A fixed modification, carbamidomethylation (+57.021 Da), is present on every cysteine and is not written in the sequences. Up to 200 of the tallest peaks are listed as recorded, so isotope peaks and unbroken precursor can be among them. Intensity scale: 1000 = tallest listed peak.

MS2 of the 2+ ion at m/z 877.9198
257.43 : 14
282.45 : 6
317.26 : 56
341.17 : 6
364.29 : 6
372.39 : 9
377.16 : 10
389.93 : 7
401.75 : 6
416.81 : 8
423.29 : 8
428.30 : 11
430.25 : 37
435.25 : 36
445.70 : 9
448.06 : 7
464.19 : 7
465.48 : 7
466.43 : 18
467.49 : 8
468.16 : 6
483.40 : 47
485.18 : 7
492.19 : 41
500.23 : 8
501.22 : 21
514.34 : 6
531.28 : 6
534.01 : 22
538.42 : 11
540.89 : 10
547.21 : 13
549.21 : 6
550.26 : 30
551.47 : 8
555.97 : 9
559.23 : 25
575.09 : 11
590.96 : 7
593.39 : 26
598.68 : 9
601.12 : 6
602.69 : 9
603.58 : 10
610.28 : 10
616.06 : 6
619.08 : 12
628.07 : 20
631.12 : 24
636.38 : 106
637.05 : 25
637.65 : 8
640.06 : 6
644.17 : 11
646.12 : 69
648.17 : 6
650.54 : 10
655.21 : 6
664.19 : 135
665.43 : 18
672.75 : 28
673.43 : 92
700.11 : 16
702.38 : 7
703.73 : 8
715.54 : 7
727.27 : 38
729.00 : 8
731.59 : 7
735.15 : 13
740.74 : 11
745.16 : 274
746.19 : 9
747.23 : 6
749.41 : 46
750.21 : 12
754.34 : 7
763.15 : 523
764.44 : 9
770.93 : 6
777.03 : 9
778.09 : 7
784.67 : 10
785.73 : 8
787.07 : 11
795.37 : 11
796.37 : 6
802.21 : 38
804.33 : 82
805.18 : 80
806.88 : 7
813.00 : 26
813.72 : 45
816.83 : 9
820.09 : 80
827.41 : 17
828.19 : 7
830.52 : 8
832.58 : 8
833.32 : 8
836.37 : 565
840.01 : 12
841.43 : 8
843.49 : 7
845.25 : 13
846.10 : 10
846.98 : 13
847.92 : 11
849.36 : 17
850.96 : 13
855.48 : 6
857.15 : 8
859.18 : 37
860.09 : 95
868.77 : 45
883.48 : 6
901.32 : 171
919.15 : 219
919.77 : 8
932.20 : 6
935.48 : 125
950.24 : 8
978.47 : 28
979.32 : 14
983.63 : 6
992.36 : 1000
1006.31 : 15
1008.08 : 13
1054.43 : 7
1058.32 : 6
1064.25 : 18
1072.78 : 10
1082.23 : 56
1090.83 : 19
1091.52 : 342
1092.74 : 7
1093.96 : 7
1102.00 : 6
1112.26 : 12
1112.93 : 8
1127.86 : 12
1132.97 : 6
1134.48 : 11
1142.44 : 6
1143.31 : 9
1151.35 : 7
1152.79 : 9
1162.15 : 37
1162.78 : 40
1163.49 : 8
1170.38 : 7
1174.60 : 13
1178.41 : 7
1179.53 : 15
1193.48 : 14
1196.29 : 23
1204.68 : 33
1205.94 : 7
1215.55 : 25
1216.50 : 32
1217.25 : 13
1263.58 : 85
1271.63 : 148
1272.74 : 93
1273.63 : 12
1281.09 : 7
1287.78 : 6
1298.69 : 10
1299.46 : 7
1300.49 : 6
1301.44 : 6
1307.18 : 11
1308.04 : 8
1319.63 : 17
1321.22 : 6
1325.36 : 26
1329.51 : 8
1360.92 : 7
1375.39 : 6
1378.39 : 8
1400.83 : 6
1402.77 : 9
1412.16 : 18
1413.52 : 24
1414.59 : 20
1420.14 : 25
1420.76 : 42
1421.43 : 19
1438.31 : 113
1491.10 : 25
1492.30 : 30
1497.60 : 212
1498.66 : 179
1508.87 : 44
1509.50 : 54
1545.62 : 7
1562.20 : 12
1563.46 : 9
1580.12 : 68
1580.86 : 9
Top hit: GGDFDTAVGVYNEIAAR
Chance of being right: 0.99
Modified residues: none; Precursor mass error: -1.2 ppm; Explained intensity: 57%; Bond coverage: 10 of 16; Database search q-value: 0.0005; Order not shown by the fragments: G1-D5, T6-A7, A16-R17
Labelled peaks: 317.26 (y3), 430.25 (y4), 492.19 (b5), 559.23 (y5), 646.12 (b7-H2O), 664.19 (b7), 673.43 (y6), 745.16 (b8-H2O), 746.19 (b8-H2O 13C), 763.15 (b8), 802.21 (b9-H2O), 820.09 (b9), 836.37 (y7), 868.77 (parent-H2O^2+), 901.32 (b10-H2O), 919.15 (b10), 935.48 (y8), 992.36 (y9), 1082.23 (b11), 1091.52 (y10), 1196.29 (b12), 1263.58 (y12), 1325.36 (b13), 1420.76 (b14-H2O), 1438.31 (b14), 1509.50 (b15)

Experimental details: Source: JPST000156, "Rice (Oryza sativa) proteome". The origin of the sample is Oryza sativa. Conditions of this sample: material: undifferentiated cultured cells; extract: tryptic digest; fraction: SCX fraction 2. The digesting enzyme was trypsin. MS used: LTQ Orbitrap. MS2 resolution: low (0.5 m/z tolerance).